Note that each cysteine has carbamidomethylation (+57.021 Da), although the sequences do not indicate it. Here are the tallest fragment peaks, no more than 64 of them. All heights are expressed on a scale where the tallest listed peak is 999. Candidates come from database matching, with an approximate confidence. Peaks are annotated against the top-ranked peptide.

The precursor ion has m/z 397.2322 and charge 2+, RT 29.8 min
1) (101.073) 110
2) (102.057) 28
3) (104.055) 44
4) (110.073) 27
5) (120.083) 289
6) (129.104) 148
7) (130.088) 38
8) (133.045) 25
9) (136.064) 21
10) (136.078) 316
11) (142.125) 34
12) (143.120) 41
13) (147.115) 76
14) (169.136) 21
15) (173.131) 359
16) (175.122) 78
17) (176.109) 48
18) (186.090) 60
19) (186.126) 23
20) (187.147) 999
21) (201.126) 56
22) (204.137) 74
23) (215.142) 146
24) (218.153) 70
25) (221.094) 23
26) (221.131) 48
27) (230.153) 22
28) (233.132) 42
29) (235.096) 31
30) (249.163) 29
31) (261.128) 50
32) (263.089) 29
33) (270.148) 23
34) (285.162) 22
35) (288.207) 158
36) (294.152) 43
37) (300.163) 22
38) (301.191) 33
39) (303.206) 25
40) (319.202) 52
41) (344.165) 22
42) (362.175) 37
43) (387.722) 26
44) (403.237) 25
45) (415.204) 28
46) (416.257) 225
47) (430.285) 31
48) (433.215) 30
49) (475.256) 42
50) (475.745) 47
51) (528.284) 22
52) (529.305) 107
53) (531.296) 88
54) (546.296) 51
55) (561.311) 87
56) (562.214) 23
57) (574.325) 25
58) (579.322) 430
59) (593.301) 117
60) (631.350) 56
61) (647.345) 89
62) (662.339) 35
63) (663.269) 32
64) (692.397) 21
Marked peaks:
129.104 → y1-H2O
130.088 → y1-NH3
136.078 → Y immonium
147.115 → y1
187.147 → a2
201.126 → y2-NH3
215.142 → b2
218.153 → y2
233.132 → internal YP-CO
261.128 → internal YP
270.148 → internal PTA
301.191 → y3-H2O
319.202 → y3
344.165 → internal YPT-H2O
362.175 → internal YPT
416.257 → y4
433.215 → internal YPTA
475.256 → b4
561.311 → y5-H2O
579.322 → y5
647.345 → b6
Peptide call: TIYPTAK (0.99)
PTMs: none
Chemical formula: C37H60N8O11
Precursor error: +14.7 ppm
Bonds covered: 5 of 6
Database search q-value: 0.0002

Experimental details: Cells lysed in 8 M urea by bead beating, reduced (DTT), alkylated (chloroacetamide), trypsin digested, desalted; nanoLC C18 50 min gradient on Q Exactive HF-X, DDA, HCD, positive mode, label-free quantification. Conditions of this sample: material: bacterial cells; medium: meat simulation medium; time: exponential growth phase. The digestion used trypsin. Acquisition details: instrument Q Exactive HF-X, fragmentation HCD.